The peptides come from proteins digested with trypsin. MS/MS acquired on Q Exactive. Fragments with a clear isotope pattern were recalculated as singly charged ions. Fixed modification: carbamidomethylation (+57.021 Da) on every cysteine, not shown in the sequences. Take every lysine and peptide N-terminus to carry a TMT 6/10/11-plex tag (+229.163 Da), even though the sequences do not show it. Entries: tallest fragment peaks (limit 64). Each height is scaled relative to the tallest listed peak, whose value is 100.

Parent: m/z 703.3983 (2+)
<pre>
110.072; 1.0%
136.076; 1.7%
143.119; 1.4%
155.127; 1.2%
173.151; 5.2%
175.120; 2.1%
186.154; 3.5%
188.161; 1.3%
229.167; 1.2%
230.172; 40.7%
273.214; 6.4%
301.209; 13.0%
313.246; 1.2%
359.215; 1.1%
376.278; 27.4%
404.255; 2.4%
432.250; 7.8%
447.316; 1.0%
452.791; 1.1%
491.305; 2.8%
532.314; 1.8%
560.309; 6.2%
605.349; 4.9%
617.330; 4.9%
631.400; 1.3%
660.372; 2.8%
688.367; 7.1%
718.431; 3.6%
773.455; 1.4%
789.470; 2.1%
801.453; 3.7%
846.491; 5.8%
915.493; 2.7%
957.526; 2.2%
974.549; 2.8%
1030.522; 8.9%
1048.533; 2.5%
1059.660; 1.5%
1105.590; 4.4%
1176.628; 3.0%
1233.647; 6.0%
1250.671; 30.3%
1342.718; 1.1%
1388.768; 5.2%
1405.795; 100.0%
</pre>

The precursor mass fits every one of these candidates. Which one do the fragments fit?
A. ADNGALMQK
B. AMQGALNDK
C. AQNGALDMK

(B)
Matched fragment ions of the b and y series: 4 for A, 16 for B and 5 for C.

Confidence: confident
Fragment annotation: {"230.172": "intact tag", "273.214": "a1", "301.209": "b1", "376.278": "y1", "404.255": "a2", "432.250": "b2", "491.305": "y2", "532.314": "a3", "560.309": "b3", "605.349": "y3", "617.330": "b4", "660.372": "a5", "688.367": "b5", "718.431": "y4", "773.455": "a6", "789.470": "y5", "801.453": "b6", "846.491": "y6", "915.493": "b7", "957.526": "y7-NH3", "974.549": "y7", "1030.522": "b8", "1105.590": "y8", "1405.795": "precursor"}